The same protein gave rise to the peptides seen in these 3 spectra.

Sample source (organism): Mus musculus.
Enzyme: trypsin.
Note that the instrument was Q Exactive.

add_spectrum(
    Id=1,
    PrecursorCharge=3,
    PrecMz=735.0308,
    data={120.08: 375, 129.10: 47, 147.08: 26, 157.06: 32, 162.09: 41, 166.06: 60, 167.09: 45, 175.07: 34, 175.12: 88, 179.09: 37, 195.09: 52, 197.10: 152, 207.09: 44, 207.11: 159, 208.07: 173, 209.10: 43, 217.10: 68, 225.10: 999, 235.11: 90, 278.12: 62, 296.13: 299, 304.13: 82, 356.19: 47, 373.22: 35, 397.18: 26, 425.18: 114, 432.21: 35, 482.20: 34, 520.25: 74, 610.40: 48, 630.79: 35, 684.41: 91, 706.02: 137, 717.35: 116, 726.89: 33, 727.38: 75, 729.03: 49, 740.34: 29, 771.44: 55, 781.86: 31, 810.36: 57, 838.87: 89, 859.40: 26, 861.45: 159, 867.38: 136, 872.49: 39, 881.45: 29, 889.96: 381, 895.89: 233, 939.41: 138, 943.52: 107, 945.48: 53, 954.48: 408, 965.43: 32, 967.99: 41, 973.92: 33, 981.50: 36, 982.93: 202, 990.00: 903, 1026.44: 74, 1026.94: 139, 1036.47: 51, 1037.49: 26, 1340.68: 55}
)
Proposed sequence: SHAEGPQRPGQDATSPLTPTR
Probability: 0.99
Interpreted peaks:
m/z 175.12: y1
m/z 197.10: a2
m/z 207.09: b2-H2O
m/z 209.10: internal-HA
m/z 225.10: b2
m/z 278.12: b3-H2O
m/z 296.13: b3
m/z 356.19: y3-NH3
m/z 373.22: y3
m/z 397.18: a4
m/z 425.18: b4
m/z 432.21: b8^2+
m/z 482.20: b5
m/z 630.79: b12^2+
m/z 684.41: y6
m/z 706.02: y20^3+
m/z 729.03: precursor-H2O^3+
m/z 771.44: y7
m/z 861.45: y16^2+
m/z 872.49: y8
m/z 881.45: y17-NH3^2+
m/z 889.96: y17^2+
m/z 943.52: y9
m/z 945.48: y18-H2O^2+
m/z 954.48: y18^2+
m/z 990.00: y19^2+
m/z 1340.68: y13

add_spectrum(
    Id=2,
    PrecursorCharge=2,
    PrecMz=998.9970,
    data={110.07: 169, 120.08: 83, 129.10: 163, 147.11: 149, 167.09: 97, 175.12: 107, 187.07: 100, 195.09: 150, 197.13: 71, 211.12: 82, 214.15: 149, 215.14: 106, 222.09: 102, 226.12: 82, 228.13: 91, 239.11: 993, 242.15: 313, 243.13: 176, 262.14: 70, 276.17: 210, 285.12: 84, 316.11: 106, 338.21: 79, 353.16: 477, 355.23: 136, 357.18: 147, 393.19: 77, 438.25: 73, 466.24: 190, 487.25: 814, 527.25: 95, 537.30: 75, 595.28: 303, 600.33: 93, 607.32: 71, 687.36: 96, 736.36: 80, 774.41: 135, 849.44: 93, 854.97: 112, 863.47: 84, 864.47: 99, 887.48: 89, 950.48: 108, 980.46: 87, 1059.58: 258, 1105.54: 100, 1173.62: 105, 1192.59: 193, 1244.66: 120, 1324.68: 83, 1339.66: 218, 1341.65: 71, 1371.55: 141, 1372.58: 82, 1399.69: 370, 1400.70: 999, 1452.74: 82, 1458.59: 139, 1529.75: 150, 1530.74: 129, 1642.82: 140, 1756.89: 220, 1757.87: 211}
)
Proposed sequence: LENSTLFSSMLSSLPQDK
Probability: 0.99
Interpreted peaks:
m/z 120.08: imm. F
m/z 129.10: y1-H2O
m/z 147.11: y1
m/z 215.14: a2
m/z 243.13: b2
m/z 262.14: y2
m/z 357.18: b3
m/z 487.25: y4
m/z 527.25: b5-H2O
m/z 600.33: y5
m/z 687.36: y6
m/z 774.41: y7
m/z 887.48: y8
m/z 1105.54: y10
m/z 1192.59: y11
m/z 1339.66: y12
m/z 1452.74: y13

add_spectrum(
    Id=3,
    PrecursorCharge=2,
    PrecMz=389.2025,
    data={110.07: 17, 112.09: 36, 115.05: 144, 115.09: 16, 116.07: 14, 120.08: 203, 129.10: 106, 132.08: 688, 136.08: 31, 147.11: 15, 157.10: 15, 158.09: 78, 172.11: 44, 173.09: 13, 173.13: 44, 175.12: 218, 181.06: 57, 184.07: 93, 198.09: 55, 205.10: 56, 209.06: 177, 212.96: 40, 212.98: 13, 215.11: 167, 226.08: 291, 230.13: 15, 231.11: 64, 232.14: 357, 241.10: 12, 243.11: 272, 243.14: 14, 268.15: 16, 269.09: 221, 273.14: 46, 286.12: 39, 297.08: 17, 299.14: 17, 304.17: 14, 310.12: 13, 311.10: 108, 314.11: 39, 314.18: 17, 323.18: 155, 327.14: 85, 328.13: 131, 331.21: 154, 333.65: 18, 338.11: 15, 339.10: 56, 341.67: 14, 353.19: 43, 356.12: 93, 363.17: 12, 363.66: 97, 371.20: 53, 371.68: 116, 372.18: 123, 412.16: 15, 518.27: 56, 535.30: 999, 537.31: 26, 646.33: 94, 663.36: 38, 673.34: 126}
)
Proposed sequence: NQFGVGR
Probability: 0.99
Interpreted peaks:
m/z 112.09: imm. R-NH3
m/z 120.08: imm. F
m/z 129.10: internal-GV-CO
m/z 157.10: internal-GV
m/z 158.09: y1-NH3
m/z 175.12: y1
m/z 205.10: internal-FG
m/z 215.11: a2
m/z 226.08: b2-NH3
m/z 232.14: y2
m/z 243.11: b2
m/z 268.15: y5^2+
m/z 304.17: internal-FGV
m/z 314.18: y3-NH3
m/z 331.21: y3
m/z 371.20: y4-NH3
m/z 518.27: y5-NH3
m/z 535.30: y5
m/z 646.33: y6-NH3
m/z 663.36: y6

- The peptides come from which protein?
  Crystallin beta-gamma domain containing 1 (Crybg1, A0A0G2JG52).